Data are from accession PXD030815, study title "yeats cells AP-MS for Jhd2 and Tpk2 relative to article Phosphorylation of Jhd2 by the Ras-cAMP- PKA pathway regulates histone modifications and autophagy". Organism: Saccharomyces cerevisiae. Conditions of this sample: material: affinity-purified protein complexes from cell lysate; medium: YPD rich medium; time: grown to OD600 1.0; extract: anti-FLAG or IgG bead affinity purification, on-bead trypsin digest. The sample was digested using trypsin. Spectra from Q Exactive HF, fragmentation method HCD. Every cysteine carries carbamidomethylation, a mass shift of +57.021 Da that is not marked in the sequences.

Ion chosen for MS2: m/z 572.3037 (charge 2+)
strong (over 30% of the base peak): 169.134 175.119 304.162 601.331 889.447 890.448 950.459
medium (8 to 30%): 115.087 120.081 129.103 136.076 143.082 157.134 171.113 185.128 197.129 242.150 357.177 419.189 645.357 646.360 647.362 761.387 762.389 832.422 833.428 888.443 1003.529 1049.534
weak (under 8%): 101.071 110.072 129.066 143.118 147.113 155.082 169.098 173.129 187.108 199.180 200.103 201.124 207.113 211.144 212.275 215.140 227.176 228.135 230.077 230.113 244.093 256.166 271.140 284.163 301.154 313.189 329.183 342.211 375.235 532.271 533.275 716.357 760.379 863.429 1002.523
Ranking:
* AAIGADLIDER - 0.99
PTMs: none | Cleavages seen: 9 of 10 | Measured neutral mass: 1142.593 Da | Order taken from the database: none
Assignments:
- 115.087: a_2
- 143.082: b_2
- 175.119: y_1
- 242.150: internal AIG
- 244.093: internal GAD
- 256.166: b_3
- 304.162: y_2
- 313.189: b_4
- 357.177: internal IGAD
- 419.189: y_3
- 532.271: y_4
- 645.357: y_5
- 760.379: y_6
- 888.443: y_8